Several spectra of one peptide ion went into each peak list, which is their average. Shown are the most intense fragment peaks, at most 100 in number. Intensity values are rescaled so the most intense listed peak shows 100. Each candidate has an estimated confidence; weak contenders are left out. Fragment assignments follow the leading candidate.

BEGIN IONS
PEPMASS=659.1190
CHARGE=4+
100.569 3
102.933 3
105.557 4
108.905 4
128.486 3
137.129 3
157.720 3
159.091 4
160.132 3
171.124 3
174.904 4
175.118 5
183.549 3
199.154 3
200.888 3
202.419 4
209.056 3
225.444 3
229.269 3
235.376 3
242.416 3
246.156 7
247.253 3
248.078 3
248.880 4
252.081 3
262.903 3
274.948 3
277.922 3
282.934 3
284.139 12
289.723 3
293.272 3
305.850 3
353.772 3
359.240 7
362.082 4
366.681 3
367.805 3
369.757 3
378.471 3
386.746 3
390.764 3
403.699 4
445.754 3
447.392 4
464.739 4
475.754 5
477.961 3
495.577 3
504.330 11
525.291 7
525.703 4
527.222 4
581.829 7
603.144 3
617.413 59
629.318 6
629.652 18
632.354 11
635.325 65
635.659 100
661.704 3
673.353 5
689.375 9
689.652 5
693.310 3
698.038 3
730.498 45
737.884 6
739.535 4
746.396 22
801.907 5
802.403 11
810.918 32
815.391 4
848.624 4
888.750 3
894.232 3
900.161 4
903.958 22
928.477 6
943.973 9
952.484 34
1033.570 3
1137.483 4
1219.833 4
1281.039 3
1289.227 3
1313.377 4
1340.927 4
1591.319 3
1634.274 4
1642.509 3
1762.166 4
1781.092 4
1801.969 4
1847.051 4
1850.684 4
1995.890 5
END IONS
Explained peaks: 159.091 Imm-W, 175.118 y1+, 284.139 internal PW, 475.754 y7++, 504.330 b3+, 525.291 y8++, 527.222 internal PWEN, 581.829 y9++, 617.413 b4+, 632.354 y10++, 635.325 y15+++, 635.659 y15+++ isotope, 689.375 y11++, 730.498 b5+, 737.884 y12-NH3++, 746.396 y12++, 801.907 y13-H2O++, 802.403 y13-NH3++, 810.918 y13++, 903.958 y14++, 943.973 y15-NH3++, 952.484 y15++
Top hit: [+144.1021]-VLFLLPWENNTLVGTTDEK[+144.1021]R
Reliability: secure, 99%
Calculated monoisotopic mass: 2632.4468 Da; Matched intensity: 62%; Order not shown by the fragments: V1-F3, G14-K19

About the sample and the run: The biological source of the sample is Plasmodium falciparum. These are HCD spectra.